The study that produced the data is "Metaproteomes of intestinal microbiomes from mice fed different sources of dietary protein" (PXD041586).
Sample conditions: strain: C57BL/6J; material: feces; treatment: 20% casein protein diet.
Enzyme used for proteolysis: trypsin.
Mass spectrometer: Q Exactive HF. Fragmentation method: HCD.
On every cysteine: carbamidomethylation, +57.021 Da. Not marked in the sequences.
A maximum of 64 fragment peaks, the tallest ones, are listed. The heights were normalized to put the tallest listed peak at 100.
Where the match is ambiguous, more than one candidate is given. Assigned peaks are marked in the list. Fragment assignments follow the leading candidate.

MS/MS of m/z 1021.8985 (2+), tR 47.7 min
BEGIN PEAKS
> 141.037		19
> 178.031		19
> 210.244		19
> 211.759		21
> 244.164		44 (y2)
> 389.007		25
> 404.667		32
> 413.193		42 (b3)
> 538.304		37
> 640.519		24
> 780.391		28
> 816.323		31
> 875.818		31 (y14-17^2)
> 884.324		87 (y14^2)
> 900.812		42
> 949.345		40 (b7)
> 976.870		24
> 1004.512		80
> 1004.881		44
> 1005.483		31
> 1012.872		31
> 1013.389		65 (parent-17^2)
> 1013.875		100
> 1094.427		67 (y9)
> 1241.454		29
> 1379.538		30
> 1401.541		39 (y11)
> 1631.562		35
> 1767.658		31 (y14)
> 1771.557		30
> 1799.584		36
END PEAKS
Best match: FQHNDCFPCPEQGCPK plus a sodium ion in place of a proton (+21.982 Da), site not determined
Confidence in the match: uncertain
Observed mass: 2041.782 Da